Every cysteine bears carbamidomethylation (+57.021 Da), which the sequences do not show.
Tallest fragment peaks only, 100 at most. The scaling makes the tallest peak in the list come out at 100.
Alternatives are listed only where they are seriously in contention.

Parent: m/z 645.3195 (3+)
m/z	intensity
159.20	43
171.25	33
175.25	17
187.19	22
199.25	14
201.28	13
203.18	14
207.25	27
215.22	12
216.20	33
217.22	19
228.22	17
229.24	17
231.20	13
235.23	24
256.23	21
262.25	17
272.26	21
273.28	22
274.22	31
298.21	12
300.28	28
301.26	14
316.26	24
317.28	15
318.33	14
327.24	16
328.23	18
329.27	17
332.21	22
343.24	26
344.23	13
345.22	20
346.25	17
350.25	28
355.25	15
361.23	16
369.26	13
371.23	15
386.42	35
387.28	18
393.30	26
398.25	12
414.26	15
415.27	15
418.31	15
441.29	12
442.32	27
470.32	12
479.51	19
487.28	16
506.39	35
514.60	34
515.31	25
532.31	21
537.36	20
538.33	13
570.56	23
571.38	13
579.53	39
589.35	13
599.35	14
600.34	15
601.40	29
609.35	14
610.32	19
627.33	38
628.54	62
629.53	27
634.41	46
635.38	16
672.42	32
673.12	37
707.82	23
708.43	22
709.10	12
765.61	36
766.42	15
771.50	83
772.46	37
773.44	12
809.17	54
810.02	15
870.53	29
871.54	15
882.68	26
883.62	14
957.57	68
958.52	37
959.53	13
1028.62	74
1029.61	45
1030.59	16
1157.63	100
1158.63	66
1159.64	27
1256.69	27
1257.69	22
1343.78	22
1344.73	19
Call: GIFSDASVEASVHQLMSR
P(correct): 99%
PTMs: none
Theoretical neutral mass: 1932.9364 Da
Mass error: +0.2 ppm
Matched intensity: 45%
Backbone bonds with an ion: 15 of 17
Taxon: Trypanosoma brucei
Measured neutral mass: 1932.937 Da
Residues whose order the peaks leave open: G1-I2, D5-A6
Identified fragments: {"b2+": 171.25, "y1+": 175.25, "y2+": 262.25, "b3-H2O+": 300.28, "y6++": 386.42, "y3+": 393.30, "y8++": 479.51, "y4+": 506.39, "y9++": 514.60, "y10++": 579.53, "y5+": 634.41, "y5+ 13C": 635.38, "y12++": 672.42, "y14++": 765.61, "y6+": 771.50, "y6+ 13C": 772.46, "y15++": 809.17, "y7+": 870.53, "y7+ 13C": 871.54, "y16++": 882.68, "y8+": 957.57, "y8+ 13C": 958.52, "y9+": 1028.62, "y9+ 13C": 1029.61, "y10+": 1157.63, "y10+ 13C": 1158.63, "y11+": 1256.69, "y11+ 13C": 1257.69, "y12+": 1343.78, "y12+ 13C": 1344.73}

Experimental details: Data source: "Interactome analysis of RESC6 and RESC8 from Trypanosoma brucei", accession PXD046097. The biological source of the sample is Trypanosoma brucei. Experimental condition: strain: procyclic form 29-13; material: mitochondrial extract; extract: streptavidin pulldown of biotinylated proteins; genotype: RESC6-TurboID, RESC14 RNAi. enzyme=trypsin. Note that the data were acquired on Orbitrap Fusion Lumos with HCD fragmentation. Expect fragment mass errors of up to 0.5 m/z.